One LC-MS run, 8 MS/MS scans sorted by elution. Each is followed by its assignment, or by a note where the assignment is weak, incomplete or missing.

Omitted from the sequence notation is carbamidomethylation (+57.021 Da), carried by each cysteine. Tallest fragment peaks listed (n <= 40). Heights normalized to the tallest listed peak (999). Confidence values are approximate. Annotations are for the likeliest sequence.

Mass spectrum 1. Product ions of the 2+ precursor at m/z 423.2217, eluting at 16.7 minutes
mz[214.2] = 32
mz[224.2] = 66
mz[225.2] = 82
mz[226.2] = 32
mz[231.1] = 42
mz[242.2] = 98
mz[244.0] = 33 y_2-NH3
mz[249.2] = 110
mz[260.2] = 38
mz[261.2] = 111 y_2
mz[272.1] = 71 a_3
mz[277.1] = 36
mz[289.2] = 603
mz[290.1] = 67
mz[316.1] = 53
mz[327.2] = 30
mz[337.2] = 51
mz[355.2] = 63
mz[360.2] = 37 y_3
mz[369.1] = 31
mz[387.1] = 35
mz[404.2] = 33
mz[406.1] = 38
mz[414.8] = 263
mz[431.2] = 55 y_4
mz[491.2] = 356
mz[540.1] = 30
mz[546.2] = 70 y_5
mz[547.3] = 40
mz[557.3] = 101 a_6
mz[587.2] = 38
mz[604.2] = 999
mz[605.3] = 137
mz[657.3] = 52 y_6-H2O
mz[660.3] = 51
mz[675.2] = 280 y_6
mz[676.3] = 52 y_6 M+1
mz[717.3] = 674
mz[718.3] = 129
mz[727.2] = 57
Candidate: AVEDAVNK 85%

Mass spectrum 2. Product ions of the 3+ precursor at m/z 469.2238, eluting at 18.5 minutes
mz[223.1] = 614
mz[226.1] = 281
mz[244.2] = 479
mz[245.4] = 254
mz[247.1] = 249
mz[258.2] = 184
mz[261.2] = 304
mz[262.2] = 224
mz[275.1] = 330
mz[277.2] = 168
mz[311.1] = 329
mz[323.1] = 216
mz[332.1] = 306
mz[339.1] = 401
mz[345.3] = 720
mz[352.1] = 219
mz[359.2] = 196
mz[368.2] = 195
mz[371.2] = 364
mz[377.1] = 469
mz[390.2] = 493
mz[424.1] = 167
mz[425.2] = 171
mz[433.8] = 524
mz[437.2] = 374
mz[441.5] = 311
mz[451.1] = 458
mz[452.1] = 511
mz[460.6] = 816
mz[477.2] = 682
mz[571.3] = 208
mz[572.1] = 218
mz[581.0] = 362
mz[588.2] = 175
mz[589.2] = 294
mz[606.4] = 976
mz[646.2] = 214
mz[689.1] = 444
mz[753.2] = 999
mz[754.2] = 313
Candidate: unassigned

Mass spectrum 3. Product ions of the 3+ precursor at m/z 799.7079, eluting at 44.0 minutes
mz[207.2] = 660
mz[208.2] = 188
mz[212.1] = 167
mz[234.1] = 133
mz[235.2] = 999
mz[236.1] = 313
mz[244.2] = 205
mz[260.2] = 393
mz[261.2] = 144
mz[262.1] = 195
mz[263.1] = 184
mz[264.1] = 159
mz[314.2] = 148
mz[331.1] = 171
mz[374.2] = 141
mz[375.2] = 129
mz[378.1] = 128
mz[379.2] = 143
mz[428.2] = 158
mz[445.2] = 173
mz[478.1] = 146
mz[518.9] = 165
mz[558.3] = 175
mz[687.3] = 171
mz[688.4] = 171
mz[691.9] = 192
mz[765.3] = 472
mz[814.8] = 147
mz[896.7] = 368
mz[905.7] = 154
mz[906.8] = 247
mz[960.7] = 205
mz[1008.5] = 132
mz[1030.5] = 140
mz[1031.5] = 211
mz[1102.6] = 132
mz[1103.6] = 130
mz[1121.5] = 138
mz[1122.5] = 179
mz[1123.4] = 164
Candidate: none found

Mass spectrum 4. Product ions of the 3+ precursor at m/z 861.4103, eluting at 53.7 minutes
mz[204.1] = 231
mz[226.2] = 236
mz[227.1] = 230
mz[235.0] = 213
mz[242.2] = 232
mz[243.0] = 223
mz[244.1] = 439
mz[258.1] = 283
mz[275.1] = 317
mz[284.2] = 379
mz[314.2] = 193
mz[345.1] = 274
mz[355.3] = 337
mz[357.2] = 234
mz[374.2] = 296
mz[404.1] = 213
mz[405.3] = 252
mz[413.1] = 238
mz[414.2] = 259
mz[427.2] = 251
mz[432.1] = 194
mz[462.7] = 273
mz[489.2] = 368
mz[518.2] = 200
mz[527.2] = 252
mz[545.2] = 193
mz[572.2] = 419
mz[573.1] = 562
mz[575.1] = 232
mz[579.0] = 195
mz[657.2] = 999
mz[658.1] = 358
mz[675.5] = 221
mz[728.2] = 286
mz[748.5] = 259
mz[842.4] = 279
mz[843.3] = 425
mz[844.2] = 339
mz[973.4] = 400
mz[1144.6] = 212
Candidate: unidentified

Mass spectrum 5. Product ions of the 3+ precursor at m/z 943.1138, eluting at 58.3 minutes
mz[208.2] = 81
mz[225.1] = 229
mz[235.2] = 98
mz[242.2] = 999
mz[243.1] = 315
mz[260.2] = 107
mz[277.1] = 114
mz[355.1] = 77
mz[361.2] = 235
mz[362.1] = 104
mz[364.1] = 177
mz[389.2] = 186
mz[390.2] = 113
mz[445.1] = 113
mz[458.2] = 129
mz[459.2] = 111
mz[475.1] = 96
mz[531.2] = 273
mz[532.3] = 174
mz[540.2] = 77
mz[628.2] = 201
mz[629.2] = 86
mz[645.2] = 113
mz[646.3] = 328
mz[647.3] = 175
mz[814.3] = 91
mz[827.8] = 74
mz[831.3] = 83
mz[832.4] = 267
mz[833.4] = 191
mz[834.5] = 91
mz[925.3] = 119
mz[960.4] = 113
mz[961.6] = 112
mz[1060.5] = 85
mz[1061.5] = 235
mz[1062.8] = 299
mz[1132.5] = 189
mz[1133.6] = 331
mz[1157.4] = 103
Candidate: unassigned

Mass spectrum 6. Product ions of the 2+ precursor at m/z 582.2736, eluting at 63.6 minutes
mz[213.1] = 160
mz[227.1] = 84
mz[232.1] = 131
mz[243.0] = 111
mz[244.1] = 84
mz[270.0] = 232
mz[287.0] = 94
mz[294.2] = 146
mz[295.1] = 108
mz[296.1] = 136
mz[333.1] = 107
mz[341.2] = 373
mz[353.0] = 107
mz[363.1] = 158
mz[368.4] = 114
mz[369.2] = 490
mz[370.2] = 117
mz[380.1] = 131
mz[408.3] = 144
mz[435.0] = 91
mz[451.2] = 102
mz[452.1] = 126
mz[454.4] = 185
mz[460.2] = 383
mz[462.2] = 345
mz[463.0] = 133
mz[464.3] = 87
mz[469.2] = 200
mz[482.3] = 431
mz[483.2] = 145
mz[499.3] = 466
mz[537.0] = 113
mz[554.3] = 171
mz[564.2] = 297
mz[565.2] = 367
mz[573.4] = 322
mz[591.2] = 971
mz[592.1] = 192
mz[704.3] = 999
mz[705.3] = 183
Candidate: none found

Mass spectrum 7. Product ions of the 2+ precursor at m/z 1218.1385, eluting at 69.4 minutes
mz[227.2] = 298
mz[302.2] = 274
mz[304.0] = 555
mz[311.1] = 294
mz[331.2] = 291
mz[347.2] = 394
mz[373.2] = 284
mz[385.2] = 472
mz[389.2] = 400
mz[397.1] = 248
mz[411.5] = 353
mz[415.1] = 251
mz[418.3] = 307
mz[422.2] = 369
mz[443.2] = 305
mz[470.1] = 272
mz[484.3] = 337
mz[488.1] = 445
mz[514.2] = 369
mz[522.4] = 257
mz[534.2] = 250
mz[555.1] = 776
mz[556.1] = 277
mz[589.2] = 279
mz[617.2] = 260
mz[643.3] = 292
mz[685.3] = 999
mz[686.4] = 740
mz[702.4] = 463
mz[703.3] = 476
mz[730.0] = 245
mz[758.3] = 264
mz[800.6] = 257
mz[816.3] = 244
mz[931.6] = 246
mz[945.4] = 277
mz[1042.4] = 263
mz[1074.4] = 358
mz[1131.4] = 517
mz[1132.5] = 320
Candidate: unidentified

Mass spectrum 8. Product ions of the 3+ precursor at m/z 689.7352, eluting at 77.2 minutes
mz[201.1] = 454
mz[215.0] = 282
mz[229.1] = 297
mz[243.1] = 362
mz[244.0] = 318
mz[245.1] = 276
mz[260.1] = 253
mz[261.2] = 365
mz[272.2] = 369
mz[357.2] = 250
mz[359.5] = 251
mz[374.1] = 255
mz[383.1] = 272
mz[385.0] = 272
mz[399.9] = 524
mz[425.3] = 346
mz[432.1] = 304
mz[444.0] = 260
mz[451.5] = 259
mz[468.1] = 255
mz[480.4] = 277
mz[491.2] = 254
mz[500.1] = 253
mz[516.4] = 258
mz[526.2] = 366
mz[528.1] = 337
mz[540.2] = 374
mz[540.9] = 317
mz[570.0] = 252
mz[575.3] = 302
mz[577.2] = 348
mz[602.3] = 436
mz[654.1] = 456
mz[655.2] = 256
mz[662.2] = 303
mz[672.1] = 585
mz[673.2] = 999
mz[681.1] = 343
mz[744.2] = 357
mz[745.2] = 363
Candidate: no confident match

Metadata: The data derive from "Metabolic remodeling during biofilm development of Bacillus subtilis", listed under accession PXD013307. The sample was taken from Bacillus subtilis subsp. subtilis NCIB 3610 = ATCC 6051 = DSM 10. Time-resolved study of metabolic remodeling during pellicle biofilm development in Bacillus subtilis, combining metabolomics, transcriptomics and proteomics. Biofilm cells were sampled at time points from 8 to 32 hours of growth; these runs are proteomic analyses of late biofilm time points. Experimental condition: strain: NCIB 3610; material: pellicle biofilm cells; time: 32 h. The protease here was trypsin. Fragmentation by HCD. Fragments were measured at unit resolution, so match them within 0.5 m/z.